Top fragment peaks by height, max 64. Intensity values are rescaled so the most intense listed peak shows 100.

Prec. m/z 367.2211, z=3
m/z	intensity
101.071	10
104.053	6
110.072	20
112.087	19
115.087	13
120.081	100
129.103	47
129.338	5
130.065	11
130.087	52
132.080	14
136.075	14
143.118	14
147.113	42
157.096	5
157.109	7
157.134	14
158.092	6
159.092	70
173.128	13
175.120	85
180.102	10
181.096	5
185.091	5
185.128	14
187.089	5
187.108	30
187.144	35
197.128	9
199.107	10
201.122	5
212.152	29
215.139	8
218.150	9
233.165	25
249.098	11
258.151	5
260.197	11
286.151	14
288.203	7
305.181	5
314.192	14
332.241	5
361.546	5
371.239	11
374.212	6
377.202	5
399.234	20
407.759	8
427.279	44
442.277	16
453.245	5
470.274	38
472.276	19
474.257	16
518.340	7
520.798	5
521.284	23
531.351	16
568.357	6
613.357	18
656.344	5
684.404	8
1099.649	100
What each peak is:
175.120	y1 +R
407.759	y6^2+
472.276	y7^2+ +E
286.151	b2 +RE
399.234	b3 +L
470.274	b4 +A
656.344	b5 +W
157.109	y1-H2O
158.092	y1-NH3
314.192	y2-NH3
427.279	y3-NH3
613.357	y4-NH3
684.404	y5-NH3
453.245	b4-NH3
371.239	a3
442.277	a4
361.546	parent-NH3^3+
1099.649	parent
112.087	Imm-R-NH3
159.092	Imm-W
Possible peptides:
  RELAWLRR (almost certain)
Modified residues: none
Molecular formula: C49H82N18O11
Error: +0.4 ppm
Backbone bonds with an ion: 6 of 7
Protein: Uncharacterized ABC transporter ATP-binding protein YfmR (yfmR, O06476)
Neutral mass: 1098.641 Da

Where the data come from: Material from Bacillus subtilis subsp. subtilis str. 168 was analysed. Sample conditions: strain: 168. Digestion: trypsin. Spectra were acquired on Q Exactive.